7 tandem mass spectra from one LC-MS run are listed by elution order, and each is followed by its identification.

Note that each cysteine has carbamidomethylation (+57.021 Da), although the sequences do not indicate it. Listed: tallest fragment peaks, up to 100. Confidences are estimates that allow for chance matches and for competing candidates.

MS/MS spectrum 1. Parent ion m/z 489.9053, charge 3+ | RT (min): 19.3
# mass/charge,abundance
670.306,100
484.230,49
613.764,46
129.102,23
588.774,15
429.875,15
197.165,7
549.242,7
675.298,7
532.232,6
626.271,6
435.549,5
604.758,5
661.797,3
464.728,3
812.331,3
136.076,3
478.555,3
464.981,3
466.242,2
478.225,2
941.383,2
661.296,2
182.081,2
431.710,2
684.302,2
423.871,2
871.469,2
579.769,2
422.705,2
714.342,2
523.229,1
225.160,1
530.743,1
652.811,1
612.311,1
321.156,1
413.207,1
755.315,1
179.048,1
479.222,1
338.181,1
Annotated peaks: 182.081 -> y1 +Y | 338.181 -> y2 +R | 466.242 -> y3 +Q | 626.271 -> y4 +C | 755.315 -> y5 +E | 812.331 -> y6 +G | 941.383 -> y7 +E | 549.242 -> y8++ +R | 613.764 -> y9++ +E | 670.306 -> y10++ +I | 321.156 -> y2-NH3 | 604.758 -> y9-H2O++ | 661.296 -> y10-H2O++ | 661.797 -> y10-NH3++ | 225.160 -> b2-NH3 | 413.207 -> b7-NH3++ | 484.230 -> precursor-NH3+++ | 136.076 -> immonium Y
Interpretation: KIEREGECQRY
Chance of being right: 99%
Could also be: n/a
Modified residues: only the fixed ones
Intensity explained: 68%
Taxon: Homo sapiens

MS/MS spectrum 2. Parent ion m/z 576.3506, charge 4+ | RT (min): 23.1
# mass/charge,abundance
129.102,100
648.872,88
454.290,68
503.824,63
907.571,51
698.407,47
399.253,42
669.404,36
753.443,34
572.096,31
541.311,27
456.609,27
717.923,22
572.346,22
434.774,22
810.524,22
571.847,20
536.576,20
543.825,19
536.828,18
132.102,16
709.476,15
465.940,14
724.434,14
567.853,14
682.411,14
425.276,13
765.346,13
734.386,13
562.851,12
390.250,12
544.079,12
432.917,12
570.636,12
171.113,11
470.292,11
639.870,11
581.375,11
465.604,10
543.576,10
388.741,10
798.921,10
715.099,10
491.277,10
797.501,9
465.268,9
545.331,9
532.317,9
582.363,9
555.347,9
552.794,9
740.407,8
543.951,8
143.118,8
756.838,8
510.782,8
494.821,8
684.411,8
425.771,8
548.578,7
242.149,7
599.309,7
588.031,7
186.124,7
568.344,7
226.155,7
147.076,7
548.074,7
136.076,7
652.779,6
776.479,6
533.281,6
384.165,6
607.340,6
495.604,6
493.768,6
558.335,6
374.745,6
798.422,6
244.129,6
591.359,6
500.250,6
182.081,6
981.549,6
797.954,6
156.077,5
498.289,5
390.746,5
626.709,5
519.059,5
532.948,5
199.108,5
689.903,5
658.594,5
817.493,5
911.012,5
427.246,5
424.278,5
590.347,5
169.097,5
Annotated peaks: 132.102 -> y1 +L | 425.276 -> y4 +PPV | 581.375 -> y5 +R | 709.476 -> y6 +K | 810.524 -> y7 +T | 907.571 -> y8 +P | 454.290 -> y8++ | 503.824 -> y9++ +V | 682.411 -> y13++ | 717.923 -> y14++ +A | 753.443 -> y15++ +A | 817.493 -> y16++ +K | 545.331 -> y16+++ | 588.031 -> y17+++ +K | 548.074 -> y21++++ | 541.311 -> b5 | 669.404 -> b6 +K | 797.501 -> b7 +K | 399.253 -> b7++ | 434.774 -> b8++ +A | 470.292 -> b9++ +A | 562.851 -> b11++ +GK | 591.359 -> b12++ +G | 648.872 -> b13++ +D | 432.917 -> b13+++ | 698.407 -> b14++ +V | 465.940 -> b14+++ | 498.289 -> b15+++ +P | 626.709 -> b18+++ +TKR | 724.434 -> b21+++ +PPV | 494.821 -> y9-H2O++ | 390.250 -> b7-H2O++ | 390.746 -> b7-NH3++ | 425.771 -> b8-H2O++ | 582.363 -> b12-H2O++ | 639.870 -> b13-H2O++ | 689.903 -> b14-NH3++ | 571.847 -> precursor-H2O++++ | 572.096 -> precursor-NH3++++ | 171.113 -> PT-CO internal | 186.124 -> GK internal | 199.108 -> PT internal | 572.346 -> precursor-NH3++++ isotope
Interpretation: LARAEKKAAGKGDVPTKRPPVL
Chance of being right: 99%
Could also be: n/a
Modified residues: none
Intensity explained: 60%
Taxon: Homo sapiens

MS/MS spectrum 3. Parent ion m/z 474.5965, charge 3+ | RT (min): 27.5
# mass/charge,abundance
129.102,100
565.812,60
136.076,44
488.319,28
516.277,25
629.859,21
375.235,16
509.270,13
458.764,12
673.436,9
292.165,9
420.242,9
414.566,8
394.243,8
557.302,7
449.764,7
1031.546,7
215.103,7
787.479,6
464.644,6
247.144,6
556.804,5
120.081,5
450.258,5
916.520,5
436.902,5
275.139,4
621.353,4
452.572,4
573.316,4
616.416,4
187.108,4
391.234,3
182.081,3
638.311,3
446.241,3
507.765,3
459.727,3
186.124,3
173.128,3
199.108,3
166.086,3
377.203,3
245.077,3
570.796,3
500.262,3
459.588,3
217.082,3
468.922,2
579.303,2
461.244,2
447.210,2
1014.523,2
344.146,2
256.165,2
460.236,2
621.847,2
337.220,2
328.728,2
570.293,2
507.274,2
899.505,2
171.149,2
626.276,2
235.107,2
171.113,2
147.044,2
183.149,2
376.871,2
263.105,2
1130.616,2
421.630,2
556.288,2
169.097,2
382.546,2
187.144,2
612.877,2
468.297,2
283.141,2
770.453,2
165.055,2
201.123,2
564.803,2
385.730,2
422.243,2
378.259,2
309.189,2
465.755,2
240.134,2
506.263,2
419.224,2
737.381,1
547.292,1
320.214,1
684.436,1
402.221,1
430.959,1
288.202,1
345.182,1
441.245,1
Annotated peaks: 288.202 -> y2 +RL | 375.235 -> y3 +S | 488.319 -> y4 +I | 616.416 -> y5 +K | 673.436 -> y6 +G | 337.220 -> y6++ | 787.479 -> y7 +N | 394.243 -> y7++ | 916.520 -> y8 +E | 458.764 -> y8++ | 1031.546 -> y9 +D | 516.277 -> y9++ | 1130.616 -> y10 +V | 565.812 -> y10++ | 629.859 -> y11++ +K | 420.242 -> y11+++ | 292.165 -> b2 +YK | 391.234 -> b3 +V | 506.263 -> b4 +D | 770.453 -> y7-NH3 | 385.730 -> y7-NH3++ | 449.764 -> y8-H2O++ | 1014.523 -> y9-NH3 | 507.274 -> y9-H2O++ | 507.765 -> y9-NH3++ | 556.804 -> y10-H2O++ | 557.302 -> y10-NH3++ | 275.139 -> b2-NH3 | 468.922 -> precursor-NH3+++ | 173.128 -> IS-CO internal | 186.124 -> GK internal | 187.108 -> VD-CO internal | 201.123 -> IS internal | 215.103 -> VD internal | 217.082 -> DE-CO internal | 245.077 -> DE internal | 344.146 -> VDE internal | 136.076 -> immonium Y
Interpretation: YKVDENGKISRL
Chance of being right: 99%
Could also be: n/a
Modified residues: none
Intensity explained: 56%
Taxon: Homo sapiens
Another precursor seems to contribute: KNKITVVSEKQF, 3+, precursor 474.28. Ions: 166.086 -> y1 | 422.243 -> y3 | 638.311 -> y5 | 684.436 -> b6 | 737.381 -> y6

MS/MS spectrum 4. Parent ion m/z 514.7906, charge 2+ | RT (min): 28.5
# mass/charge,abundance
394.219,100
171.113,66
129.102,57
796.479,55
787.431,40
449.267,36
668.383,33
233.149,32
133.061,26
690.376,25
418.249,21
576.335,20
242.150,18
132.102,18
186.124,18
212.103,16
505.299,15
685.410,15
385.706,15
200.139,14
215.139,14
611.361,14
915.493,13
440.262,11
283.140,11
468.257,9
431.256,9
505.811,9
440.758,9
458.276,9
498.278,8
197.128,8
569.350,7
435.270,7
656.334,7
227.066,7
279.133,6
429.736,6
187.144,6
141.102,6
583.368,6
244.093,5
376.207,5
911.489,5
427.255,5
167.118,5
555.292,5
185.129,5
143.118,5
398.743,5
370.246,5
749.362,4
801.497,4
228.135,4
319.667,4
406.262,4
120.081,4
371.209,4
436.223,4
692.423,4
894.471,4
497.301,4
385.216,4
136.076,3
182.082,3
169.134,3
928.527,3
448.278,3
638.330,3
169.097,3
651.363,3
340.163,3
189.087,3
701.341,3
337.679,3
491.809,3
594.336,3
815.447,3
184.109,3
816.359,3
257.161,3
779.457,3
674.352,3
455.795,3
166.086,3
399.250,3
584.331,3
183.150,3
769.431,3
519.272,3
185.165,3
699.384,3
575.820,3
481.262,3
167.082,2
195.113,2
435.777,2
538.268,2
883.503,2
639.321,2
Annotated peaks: 132.102 -> y1 +L | 233.149 -> y2 +T | 448.278 -> y4 +KS | 505.299 -> y5 +G | 576.335 -> y6 +A | 690.376 -> y7 +N | 787.431 -> y8 +P | 394.219 -> y8++ | 429.736 -> y9++ +A | 915.493 -> y10 +G | 171.113 -> b2 +LG | 242.150 -> b3 +A | 215.139 -> y2-H2O | 385.216 -> y8-H2O++ | 385.706 -> y8-NH3++ | 436.223 -> b5-NH3 | 143.118 -> a2 | 257.161 -> AGK internal | 283.140 -> APN internal | 340.163 -> GAPN internal | 468.257 -> PNAGK internal | 555.292 -> PNAGKS internal
Interpretation: LGAPNAGKSTL
Chance of being right: 99%
Could also be: n/a
Modified residues: none
Intensity explained: 42%
Taxon: Homo sapiens
Another precursor seems to contribute: NIRNIGKTL, 2+, precursor 514.81. Ions: 228.135 -> b2 | 498.278 -> b4 | 611.361 -> b5 | 668.383 -> b6 | 796.479 -> b7 | 801.497 -> y7

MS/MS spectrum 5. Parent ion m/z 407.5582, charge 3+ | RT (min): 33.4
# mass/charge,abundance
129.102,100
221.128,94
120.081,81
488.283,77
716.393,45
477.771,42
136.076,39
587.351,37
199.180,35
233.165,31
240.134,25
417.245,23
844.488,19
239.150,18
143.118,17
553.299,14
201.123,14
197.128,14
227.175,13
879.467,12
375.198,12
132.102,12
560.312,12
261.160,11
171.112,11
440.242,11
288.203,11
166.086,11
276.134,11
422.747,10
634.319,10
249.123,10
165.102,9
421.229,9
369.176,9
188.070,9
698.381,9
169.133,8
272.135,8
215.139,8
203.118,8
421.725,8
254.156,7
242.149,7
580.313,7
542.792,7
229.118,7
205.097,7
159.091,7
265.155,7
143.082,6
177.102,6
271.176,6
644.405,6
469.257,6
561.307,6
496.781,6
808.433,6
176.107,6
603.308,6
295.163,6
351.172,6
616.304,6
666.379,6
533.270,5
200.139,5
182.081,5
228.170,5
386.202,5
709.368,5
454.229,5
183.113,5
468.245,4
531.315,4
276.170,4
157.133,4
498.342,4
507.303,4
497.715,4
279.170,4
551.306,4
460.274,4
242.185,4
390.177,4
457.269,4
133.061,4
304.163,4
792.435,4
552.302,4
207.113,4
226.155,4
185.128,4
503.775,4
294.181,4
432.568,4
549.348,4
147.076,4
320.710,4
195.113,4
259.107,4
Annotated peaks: 132.102 -> y1 +L | 288.203 -> y2 +R | 417.245 -> y3 +E | 488.283 -> y4 +A | 587.351 -> y5 +V | 294.181 -> y5++ | 716.393 -> y6 +E | 844.488 -> y7 +K | 422.747 -> y7++ | 560.312 -> y9++ +FQ | 249.123 -> b2 +TF | 634.319 -> b5 +QKE | 271.176 -> y2-NH3 | 698.381 -> y6-H2O | 477.771 -> y8-H2O++ | 551.306 -> y9-H2O++ | 616.304 -> b5-H2O | 221.128 -> a2 | 143.118 -> VA-CO internal | 171.112 -> VA internal | 201.123 -> EV-CO internal | 229.118 -> EV internal | 276.134 -> FQ internal | 386.202 -> QKE internal | 533.270 -> FQKE internal | 120.081 -> immonium F
Interpretation: TFQKEVAERL
Chance of being right: 99%
Could also be: n/a
Modified residues: none
Intensity explained: 46%
Taxon: Homo sapiens

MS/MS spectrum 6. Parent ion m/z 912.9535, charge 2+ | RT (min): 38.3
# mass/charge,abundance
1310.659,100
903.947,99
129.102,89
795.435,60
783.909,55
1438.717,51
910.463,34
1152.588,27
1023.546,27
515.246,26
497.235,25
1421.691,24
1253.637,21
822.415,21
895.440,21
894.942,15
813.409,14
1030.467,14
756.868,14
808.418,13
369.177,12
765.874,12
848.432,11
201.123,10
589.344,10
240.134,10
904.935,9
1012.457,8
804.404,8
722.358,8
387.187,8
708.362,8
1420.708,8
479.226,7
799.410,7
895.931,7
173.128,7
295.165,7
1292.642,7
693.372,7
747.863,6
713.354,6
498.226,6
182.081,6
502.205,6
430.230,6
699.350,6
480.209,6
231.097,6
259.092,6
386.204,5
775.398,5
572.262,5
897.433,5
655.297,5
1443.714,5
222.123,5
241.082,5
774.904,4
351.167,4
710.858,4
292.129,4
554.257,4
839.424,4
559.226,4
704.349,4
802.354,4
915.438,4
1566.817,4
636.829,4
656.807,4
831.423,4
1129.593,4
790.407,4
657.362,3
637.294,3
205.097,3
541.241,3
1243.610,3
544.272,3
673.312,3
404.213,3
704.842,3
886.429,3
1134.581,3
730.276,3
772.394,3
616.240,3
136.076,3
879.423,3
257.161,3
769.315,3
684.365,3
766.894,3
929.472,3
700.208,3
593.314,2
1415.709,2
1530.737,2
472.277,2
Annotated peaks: 182.081 -> y1 +Y | 295.165 -> y2 +L | 795.435 -> y7 | 910.463 -> y8 +D | 1023.546 -> y9 +I | 1152.588 -> y10 +E | 1253.637 -> y11 +T | 1310.659 -> y12 +G | 1438.717 -> y13 +Q | 1566.817 -> y14 +K | 783.909 -> y14++ | 848.432 -> y15++ +E | 259.092 -> b2 +EE | 387.187 -> b3 +K | 515.246 -> b4 +Q | 572.262 -> b5 +G | 673.312 -> b6 +T | 802.354 -> b7 +E | 915.438 -> b8 +I | 1030.467 -> b9 +D | 1443.714 -> b13 | 722.358 -> b13++ | 1530.737 -> b14 +S | 765.874 -> b14++ | 822.415 -> b15++ +L | 1134.581 -> y10-H2O | 1292.642 -> y12-H2O | 1420.708 -> y13-H2O | 1421.691 -> y13-NH3 | 710.858 -> y13-H2O++ | 774.904 -> y14-H2O++ | 775.398 -> y14-NH3++ | 839.424 -> y15-H2O++ | 241.082 -> b2-H2O | 369.177 -> b3-H2O | 497.235 -> b4-H2O | 554.257 -> b5-H2O | 897.433 -> b8-H2O | 1012.457 -> b9-H2O | 656.807 -> b12-H2O++ | 713.354 -> b13-H2O++ | 756.868 -> b14-H2O++ | 813.409 -> b15-H2O++ | 231.097 -> a2 | 544.272 -> a5 | 1415.709 -> a13 | 903.947 -> precursor-H2O++ | 173.128 -> SI-CO internal | 201.123 -> SI internal | 257.161 -> KQ internal | 386.204 -> EKQ internal | 136.076 -> immonium Y
Interpretation: EEKQGTEIDGRSISLY
Chance of being right: 99%
Could also be: n/a
Modified residues: none
Intensity explained: 71%
Taxon: Homo sapiens

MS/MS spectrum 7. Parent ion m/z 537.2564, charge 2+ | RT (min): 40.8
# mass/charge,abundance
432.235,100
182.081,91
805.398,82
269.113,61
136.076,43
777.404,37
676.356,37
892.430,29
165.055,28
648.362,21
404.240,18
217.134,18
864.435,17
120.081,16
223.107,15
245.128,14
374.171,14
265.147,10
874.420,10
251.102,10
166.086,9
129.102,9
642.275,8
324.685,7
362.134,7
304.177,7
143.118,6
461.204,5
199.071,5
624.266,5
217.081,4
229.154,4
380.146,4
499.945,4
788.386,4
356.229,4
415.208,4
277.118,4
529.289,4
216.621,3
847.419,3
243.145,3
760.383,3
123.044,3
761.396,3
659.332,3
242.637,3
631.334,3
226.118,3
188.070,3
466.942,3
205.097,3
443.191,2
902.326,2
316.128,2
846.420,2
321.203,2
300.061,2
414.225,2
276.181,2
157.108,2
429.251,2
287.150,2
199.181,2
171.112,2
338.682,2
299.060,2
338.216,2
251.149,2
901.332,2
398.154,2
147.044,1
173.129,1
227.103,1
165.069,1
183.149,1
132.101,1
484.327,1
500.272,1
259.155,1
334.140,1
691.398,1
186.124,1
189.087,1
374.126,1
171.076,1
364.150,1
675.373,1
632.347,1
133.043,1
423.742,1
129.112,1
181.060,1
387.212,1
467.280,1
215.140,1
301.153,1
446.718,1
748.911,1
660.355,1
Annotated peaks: 182.081 -> y1 +Y | 269.113 -> y2 +S | 398.154 -> y3 +E | 642.275 -> y5 +PF | 304.177 -> b2 +RF | 432.235 -> b3 +Q | 529.289 -> b4 +P | 265.147 -> b4++ | 676.356 -> b5 +F | 338.682 -> b5++ | 805.398 -> b6 +E | 892.430 -> b7 +S | 446.718 -> b7++ | 251.102 -> y2-H2O | 380.146 -> y3-H2O | 624.266 -> y5-H2O | 287.150 -> b2-NH3 | 414.225 -> b3-H2O | 415.208 -> b3-NH3 | 659.332 -> b5-NH3 | 874.420 -> b7-H2O | 129.112 -> a1 | 276.181 -> a2 | 404.240 -> a3 | 648.362 -> a5 | 777.404 -> a6 | 864.435 -> a7 | 189.087 -> ES-CO internal | 199.071 -> ES-H2O internal | 217.081 -> ES internal | 217.134 -> PF-CO internal | 226.118 -> QP internal | 245.128 -> PF internal | 277.118 -> FE internal | 364.150 -> FES internal | 374.171 -> PFE internal | 461.204 -> PFES internal | 120.081 -> immonium F | 136.076 -> immonium Y
Interpretation: RFQPFESY
Chance of being right: 99%
Could also be: n/a
Modified residues: none
Intensity explained: 79%
Taxon: Homo sapiens

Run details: The sample was sourced from Homo sapiens. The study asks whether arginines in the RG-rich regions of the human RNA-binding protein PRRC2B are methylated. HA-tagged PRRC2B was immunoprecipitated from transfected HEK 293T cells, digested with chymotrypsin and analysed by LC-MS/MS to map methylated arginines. Recorded for this sample: strain: HEK 293T; extract: chymotrypsin digest. The protein sample was treated with chymotrypsin for digestion. Instrument: Q Exactive, HCD.